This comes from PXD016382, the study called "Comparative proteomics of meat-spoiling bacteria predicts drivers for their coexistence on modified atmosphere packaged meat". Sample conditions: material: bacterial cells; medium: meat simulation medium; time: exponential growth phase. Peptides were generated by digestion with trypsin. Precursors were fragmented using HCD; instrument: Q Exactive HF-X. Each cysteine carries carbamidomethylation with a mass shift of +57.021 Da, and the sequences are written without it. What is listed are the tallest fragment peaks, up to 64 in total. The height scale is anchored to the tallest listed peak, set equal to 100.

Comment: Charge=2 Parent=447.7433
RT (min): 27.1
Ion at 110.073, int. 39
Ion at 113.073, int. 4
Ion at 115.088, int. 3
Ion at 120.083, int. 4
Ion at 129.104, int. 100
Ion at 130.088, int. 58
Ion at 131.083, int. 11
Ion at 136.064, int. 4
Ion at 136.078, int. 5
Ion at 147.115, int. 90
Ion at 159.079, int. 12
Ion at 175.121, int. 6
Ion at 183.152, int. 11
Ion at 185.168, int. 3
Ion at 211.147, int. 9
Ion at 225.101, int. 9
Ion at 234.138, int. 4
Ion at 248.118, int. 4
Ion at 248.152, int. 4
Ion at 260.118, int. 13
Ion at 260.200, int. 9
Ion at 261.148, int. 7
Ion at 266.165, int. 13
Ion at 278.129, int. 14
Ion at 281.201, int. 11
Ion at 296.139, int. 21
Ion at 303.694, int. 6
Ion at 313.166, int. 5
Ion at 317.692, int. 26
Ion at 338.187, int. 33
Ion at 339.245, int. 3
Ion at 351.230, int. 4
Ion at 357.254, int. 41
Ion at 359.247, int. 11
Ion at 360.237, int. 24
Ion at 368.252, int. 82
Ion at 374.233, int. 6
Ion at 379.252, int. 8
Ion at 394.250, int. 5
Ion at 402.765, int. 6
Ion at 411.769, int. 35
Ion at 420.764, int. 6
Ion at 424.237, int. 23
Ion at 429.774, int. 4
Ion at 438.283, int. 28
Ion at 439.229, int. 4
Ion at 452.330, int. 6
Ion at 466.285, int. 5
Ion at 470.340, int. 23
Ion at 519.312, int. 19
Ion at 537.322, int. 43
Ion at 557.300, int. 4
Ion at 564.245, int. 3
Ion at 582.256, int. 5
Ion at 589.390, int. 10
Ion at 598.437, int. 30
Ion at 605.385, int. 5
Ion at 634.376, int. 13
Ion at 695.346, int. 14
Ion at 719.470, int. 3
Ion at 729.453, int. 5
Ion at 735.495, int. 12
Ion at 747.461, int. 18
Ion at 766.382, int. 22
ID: KALEDYR [strong]
Calculated mass: 893.4607 Da
Matched intensity: 9%
Bonds covered: 5 of 6
Organism: Brochothrix thermosphacta
Specificity: one end was not made by the enzyme
Residues the ladder does not order: E4-D5
What each peak is: y1 175.121, y2 338.187, y4 582.256, y5 695.346, y6 766.382, b5 557.300, y4-18 564.245, precursor-17^2 439.229, imm(Y) 136.078